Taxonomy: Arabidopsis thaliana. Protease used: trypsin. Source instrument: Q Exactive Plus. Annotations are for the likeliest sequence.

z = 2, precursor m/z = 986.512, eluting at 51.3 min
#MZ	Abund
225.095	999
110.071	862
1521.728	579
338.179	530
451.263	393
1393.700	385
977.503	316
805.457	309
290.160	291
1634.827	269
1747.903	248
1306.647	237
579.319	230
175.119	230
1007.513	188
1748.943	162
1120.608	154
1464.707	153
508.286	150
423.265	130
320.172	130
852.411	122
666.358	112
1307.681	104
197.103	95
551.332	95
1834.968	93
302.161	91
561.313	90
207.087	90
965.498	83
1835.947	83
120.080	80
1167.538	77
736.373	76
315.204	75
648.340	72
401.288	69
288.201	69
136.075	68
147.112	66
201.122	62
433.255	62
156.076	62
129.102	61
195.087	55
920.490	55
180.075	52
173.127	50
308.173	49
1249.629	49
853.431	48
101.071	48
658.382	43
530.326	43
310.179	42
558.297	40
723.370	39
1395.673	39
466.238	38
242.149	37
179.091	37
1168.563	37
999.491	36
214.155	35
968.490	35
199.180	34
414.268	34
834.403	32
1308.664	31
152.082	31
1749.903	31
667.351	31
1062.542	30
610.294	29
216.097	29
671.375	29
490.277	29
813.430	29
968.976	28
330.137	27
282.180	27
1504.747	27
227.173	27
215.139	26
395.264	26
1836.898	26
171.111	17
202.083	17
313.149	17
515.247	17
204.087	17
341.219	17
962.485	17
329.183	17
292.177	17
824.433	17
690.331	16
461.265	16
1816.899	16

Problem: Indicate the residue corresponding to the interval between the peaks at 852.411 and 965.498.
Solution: The observed gap, 113.087, agrees with the residue mass of leucine or isoleucine (L/I), 113.084.

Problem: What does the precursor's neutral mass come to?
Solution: Applying (m/z − 1.00728) × 2 yields 1971.009 Da.

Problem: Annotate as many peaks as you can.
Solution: 175.12 -> y1 | 288.20 -> y2 | 401.29 -> y3 | 530.33 -> y4 | 658.38 -> y5 | 805.46 -> y6 | 920.49 -> y7 | 1007.51 -> y8 | 1120.61 -> y9 | 1249.63 -> y10 | 1306.65 -> y11 | 1393.70 -> y12 | 1464.71 -> y13 | 1521.73 -> y14 | 1634.83 -> y15 | 1747.90 -> y16 | 1834.97 -> y17 | 225.10 -> b2 | 338.18 -> b3 | 451.26 -> b4 | 508.29 -> b5 | 579.32 -> b6 | 666.36 -> b7 | 723.37 -> b8 | 852.41 -> b9 | 965.50 -> b10 | 1167.54 -> b12 | 1504.75 -> y14-NH3 | 1816.90 -> y17-H2O | 207.09 -> b2-H2O | 320.17 -> b3-H2O | 433.26 -> b4-H2O | 490.28 -> b5-H2O | 561.31 -> b6-H2O | 648.34 -> b7-H2O | 834.40 -> b9-H2O | 197.10 -> a2 | 310.18 -> a3 | 423.27 -> a4 | 977.50 -> precursor-H2O^2 | 171.11 -> int LG | 173.13 -> int SL-CO | 199.18 -> int LL-CO | 201.12 -> int SL | 216.10 -> int GAS | 227.17 -> int LL | 242.15 -> int LGA | 101.07 -> Q immonium | 110.07 -> H immonium | 120.08 -> F immonium

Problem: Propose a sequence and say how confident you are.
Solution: HSLLGASGEISDFQEILR
Conf.: 99%

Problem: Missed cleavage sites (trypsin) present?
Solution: None were missed.

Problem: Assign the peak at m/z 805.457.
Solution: The ion y6 accounts for m/z 805.457: the last 6 residues (FQEILR), charge 1+.